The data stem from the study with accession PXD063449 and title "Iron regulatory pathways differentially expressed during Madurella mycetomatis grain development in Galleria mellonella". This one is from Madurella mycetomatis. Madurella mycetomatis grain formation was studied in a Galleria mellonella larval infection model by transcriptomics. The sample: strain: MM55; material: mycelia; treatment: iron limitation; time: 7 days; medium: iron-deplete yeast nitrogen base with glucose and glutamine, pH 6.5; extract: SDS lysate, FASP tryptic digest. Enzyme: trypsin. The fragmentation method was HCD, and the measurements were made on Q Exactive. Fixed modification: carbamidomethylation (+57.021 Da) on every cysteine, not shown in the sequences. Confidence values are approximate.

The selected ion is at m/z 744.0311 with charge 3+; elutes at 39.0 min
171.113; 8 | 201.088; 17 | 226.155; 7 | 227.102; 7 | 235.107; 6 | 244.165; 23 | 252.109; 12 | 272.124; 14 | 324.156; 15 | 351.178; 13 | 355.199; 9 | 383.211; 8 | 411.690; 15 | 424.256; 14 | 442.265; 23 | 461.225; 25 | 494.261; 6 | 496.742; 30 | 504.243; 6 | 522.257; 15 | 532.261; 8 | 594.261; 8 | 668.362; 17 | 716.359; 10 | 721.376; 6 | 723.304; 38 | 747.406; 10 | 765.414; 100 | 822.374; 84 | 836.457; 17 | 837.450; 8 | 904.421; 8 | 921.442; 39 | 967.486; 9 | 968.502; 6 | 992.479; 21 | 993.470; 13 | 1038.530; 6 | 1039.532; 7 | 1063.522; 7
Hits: {"NHVNEEVVAAEAMAPPEPTPK": "very strong, 99%"}
Matched intensity: 90% | Source protein: Pyruvate dehydrogenase E1 component subunit alpha (MMYC01_201181, A0A175WGA1) | Position in protein: 364-384 | Neutral mass: 2229.071 Da
Matched peaks: 765.414 -> y7, 822.374 -> b7, 921.442 -> b8, 723.304 -> b6, 496.742 -> b9^2+, 461.225 -> b8^2+, 442.265 -> y4, 244.165 -> y2, 992.479 -> b9, 201.088 -> int(AE), 836.457 -> y8, 668.362 -> y6, 324.156 -> int(PPE), 522.257 -> int(PPEPT), 411.690 -> b7^2+, 424.256 -> y4-H2O, 272.124 -> int(AAE), 351.178 -> b3, 252.109 -> b2, 747.406 -> y7-H2O, 967.486 -> y9, 532.261 -> b10^2+, 594.261 -> b5, 171.113 -> int(VA), 383.211 -> y7^2+, 904.421 -> b8-NH3, 226.155 -> y2-H2O, 1063.522 -> b10, 227.102 -> int(PE), 1039.532 -> y10 M+1, 1038.530 -> y10